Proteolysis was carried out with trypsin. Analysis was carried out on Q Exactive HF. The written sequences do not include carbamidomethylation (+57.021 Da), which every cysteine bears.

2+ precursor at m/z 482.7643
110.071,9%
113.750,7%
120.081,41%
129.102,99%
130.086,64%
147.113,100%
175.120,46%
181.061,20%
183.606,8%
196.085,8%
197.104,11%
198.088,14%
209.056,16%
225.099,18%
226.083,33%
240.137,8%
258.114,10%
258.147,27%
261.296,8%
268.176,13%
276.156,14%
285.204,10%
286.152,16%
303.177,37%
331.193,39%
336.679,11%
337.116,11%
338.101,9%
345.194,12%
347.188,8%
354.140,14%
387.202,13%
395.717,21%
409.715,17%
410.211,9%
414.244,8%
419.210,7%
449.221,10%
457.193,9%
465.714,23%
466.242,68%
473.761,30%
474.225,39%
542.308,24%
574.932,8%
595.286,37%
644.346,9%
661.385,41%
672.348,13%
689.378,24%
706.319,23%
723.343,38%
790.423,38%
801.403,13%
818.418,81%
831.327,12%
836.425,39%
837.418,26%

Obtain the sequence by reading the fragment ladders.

Precursor m/z 482.7643 at 2+ works out to 963.514 Da neutral mass.

Reading the y ions from the C-terminus, with water plus a proton (19.018) as the start:
y1 147.113: +128.095 = K
y2 276.156: +129.043 = E
y? 836.425: +560.269 = unidentified residues
Last y ion to whole peptide (MH+): 128.10 = K

b series (read from the N-terminus; start 1.007, a proton):
b2 285.204: +284.197 = a gap that may be K + R (this step gives no order)
b3 414.244: +129.040 = E
b4 542.308: +128.064 = Q
b5 689.378: +147.070 = F
b6 818.418: +129.040 = E
From the last b ion up to MH+ less water: 128.09 = K

The complement of y 836.425 lies 156.10 from b 285.204: R

For the matched peptide, KREQFEK, the calculated mass is 963.514 Da.

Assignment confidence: 0.99
Peak assignments: {"147.113": "y1", "129.102": "y1-H2O", "818.418": "b6", "130.086": "y1-NH3", "120.081": "imm F", "661.385": "a5", "836.425": "y6", "790.423": "a6", "473.761": "precursor-H2O^2+", "258.147": "y2-H2O", "689.378": "b5", "542.308": "b4", "409.715": "b6^2+", "276.156": "y2", "801.403": "b6-NH3", "268.176": "b2-NH3", "672.348": "b5-NH3", "345.194": "b5^2+", "336.679": "b5-NH3^2+", "285.204": "b2", "410.211": "y6-NH3^2+", "414.244": "b3"}